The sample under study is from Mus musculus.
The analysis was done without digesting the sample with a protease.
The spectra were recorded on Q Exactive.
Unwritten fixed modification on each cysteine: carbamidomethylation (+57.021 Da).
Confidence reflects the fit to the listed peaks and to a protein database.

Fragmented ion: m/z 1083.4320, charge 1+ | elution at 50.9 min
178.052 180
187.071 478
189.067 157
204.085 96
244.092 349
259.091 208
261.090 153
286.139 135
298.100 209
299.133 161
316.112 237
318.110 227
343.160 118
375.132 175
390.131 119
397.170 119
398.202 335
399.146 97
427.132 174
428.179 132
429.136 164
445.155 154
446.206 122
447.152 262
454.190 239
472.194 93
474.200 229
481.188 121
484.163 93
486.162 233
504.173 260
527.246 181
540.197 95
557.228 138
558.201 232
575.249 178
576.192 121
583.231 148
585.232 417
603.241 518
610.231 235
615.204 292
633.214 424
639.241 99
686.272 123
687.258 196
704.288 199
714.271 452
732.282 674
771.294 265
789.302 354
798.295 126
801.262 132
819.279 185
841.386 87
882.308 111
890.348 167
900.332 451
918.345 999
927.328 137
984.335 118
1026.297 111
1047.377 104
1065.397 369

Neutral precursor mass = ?
1082.425 Da, where the mass equals 1 times (m/z − 1.00728).

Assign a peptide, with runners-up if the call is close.
VGEGMEEGEF
Conf.: high
Other contenders: n/a

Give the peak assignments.
481.188 y4, 610.231 y5, 798.295 y7, 927.328 y8, 286.139 b3, 343.160 b4, 474.200 b5, 603.241 b6, 732.282 b7, 789.302 b8, 918.345 b9, 585.232 b6-18, 714.271 b7-18, 771.294 b8-18, 900.332 b9-18, 446.206 a5, 575.249 a6, 704.288 a7, 890.348 a9, 1065.397 prec-18, 244.092 int. GEG, 298.100 int. EEG-18, 316.112 int. EEG, 318.110 int. EGM, 375.132 int. GEGM, 390.131 int. MEE, 445.155 int. EEGE, 447.152 int. EGME